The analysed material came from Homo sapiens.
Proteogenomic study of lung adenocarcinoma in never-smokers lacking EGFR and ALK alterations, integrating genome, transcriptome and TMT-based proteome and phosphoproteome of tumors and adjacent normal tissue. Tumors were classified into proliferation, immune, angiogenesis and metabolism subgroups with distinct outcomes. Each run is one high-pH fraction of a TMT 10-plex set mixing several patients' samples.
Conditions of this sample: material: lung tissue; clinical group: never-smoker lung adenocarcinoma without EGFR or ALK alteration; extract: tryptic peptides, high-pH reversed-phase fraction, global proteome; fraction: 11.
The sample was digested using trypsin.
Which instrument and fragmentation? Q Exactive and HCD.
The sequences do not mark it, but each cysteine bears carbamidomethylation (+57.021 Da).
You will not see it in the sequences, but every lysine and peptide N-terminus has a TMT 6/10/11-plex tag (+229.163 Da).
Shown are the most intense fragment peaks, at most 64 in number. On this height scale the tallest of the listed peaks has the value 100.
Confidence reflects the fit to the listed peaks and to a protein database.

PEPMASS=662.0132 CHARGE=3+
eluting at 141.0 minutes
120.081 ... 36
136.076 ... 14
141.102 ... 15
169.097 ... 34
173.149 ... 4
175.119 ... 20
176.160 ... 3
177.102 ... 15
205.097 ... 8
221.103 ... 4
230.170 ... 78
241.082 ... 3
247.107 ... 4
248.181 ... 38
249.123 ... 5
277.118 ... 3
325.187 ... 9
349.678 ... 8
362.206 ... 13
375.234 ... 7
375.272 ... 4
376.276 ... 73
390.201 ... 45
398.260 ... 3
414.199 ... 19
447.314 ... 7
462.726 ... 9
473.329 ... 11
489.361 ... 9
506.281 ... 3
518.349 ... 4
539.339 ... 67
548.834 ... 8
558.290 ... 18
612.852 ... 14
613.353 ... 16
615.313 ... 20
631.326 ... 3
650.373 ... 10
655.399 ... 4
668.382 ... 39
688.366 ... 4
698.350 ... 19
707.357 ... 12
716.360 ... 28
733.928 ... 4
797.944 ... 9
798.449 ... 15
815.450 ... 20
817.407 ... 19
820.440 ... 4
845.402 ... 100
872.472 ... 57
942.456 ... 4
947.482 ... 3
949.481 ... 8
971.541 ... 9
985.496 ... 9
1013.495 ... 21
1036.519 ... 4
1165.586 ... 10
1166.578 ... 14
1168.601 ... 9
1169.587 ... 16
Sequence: CPAGTEPAVGFEYK 0.99
Calculated mass: 1983.0177 Da
Error: +0.0 ppm
Matched intensity: 73%
Bonds covered: 12 of 13
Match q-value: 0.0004
Taxon: Homo sapiens
Precursor neutral mass: 1983.018 Da
Explained peaks: 120.08 [F immonium], 136.08 [Y immonium], 141.10 [int. PA-CO], 169.10 [int. PA], 177.10 [int. GF-CO], 205.10 [int. GF], 230.17 [tag ion], 249.12 [int. FE-CO], 277.12 [int. FE], 325.19 [int. PAVG], 362.21 [a1], 376.28 [y1], 390.20 [b1], 539.34 [y2], 558.29 [b3], 615.31 [b4], 650.37 [y3-H2O], 668.38 [y3], 688.37 [a5], 698.35 [b5-H2O], 716.36 [b5], 815.45 [y4], 817.41 [a6], 845.40 [b6], 872.47 [y5], 942.46 [b7], 971.54 [y6], 985.50 [a8], 1013.50 [b8], 1169.59 [b10]